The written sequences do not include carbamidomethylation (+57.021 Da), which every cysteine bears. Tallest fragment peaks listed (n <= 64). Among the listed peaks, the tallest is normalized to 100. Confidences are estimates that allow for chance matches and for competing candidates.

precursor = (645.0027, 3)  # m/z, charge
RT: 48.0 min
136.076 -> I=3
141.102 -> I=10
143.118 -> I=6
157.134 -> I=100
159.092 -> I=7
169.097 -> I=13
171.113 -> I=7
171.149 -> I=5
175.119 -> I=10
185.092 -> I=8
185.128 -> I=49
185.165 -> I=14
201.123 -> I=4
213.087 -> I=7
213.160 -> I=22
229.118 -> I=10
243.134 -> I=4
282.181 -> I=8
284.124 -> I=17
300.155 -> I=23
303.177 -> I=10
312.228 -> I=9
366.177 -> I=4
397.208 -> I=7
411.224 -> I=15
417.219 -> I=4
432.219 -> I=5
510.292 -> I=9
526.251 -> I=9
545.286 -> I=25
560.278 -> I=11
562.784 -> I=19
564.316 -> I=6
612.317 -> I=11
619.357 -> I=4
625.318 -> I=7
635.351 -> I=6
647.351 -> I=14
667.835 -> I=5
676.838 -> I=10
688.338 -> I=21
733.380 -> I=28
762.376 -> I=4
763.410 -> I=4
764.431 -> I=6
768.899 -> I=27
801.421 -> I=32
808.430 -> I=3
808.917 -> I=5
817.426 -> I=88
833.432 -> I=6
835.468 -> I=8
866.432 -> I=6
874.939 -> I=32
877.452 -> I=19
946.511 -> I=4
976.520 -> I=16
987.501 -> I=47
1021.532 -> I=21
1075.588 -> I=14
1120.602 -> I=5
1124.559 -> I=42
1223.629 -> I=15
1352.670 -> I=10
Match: ALDPALEVHWLQQEGAR
P(correct): 0.99
Modified residues: none
Elemental formula: C86H133N25O26
Calculated mass: 1931.9854 Da
Precursor error: +0.5 ppm
Explained intensity: 78%
Protein: Probable nicotinate-nucleotide pyrophosphorylase [carboxylating] (nadC, Q0K7A9)
Protein positions: 70-86
Species: Cupriavidus necator
Residues whose order the peaks leave open: A1-L2, G15-A16
Assignments:
141.102	internal PA-CO
157.134	a2+
159.092	immonium W
169.097	internal PA
175.119	y1+
185.092	internal DP-CO
185.128	b2+
201.123	internal LD-CO
213.087	internal DP
229.118	internal LD
243.134	internal LE
282.181	internal PAL
284.124	internal DPA
300.155	b3+
303.177	y3+
366.177	internal EVH
397.208	b4+
411.224	internal PALE
432.219	y4+
510.292	internal PALEV
545.286	y14+++
560.278	y5+
562.784	y9++
612.317	y10++
647.351	internal PALEVH
667.835	y11-H2O++
676.838	y11++
688.338	y6+
733.380	y12++
768.899	y13++
801.421	y7+
808.917	y14-NH3++
817.426	y14++
866.432	y15-NH3++
874.939	y15++
987.501	y8+
1124.559	y9+
1223.629	y10+
1352.670	y11+
Further peaks fit a co-eluting peptide: VLVVNQAFELR, 2+, precursor 644.37. Ions: b2+ 213.160, b3+ 312.228, y4+ 564.316, y5+ 635.351, y6+ 763.410, y7+ 877.452, y8+ 976.520, y9+ 1075.588

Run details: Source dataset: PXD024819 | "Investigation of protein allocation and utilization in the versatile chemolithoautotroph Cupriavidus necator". The sample originates from Cupriavidus necator H16. enzyme=trypsin. Instrument and fragmentation method: Q Exactive HF, HCD.